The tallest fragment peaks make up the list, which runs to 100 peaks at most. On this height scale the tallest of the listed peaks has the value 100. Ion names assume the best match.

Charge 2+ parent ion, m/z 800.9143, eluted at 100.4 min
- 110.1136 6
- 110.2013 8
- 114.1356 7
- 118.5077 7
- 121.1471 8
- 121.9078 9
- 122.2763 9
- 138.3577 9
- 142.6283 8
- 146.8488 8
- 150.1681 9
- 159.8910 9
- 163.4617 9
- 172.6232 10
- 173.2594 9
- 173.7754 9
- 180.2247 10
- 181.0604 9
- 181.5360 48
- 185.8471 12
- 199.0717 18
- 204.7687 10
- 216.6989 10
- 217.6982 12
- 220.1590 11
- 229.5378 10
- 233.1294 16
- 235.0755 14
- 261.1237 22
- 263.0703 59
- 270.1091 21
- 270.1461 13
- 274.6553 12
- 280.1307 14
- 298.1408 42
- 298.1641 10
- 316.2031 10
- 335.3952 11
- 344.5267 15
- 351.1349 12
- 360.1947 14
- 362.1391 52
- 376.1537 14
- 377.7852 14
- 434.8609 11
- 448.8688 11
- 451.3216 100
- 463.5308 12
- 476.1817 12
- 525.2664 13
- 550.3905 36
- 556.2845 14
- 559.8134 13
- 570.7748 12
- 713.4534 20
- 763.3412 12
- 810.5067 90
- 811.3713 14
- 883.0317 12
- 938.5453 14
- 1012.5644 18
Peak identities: b2-CH4SO 199.07 | a2 235.08 | b2 263.07 | b3-CH4SO 298.14 | int PYV 360.19 | b3 362.14 | int DPY 376.15 | y1 451.32 | b5 476.18 | b6-CH4SO 525.27 | y2 550.39 | y3 713.45 | y4 810.51 | y6 1012.56
What it could be:
1) M[+15.9949]DVGGLSDPYVK[+304.2071]: 99%
Mass error: +0.1 ppm
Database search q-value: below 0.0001
Measured neutral mass: 1599.814 Da
Order not fixed by the main ion series: M1-D2, S7-D8

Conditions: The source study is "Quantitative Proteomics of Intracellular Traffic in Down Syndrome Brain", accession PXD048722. Organism of origin: Mus musculus. Experimental condition: strain: Ts65Dn x B6C3F1 offspring; material: cerebral cortex synaptic fraction; extract: Triton-insoluble synaptic fraction. The digestion used trypsin. Mass spectrometer used: Orbitrap Fusion.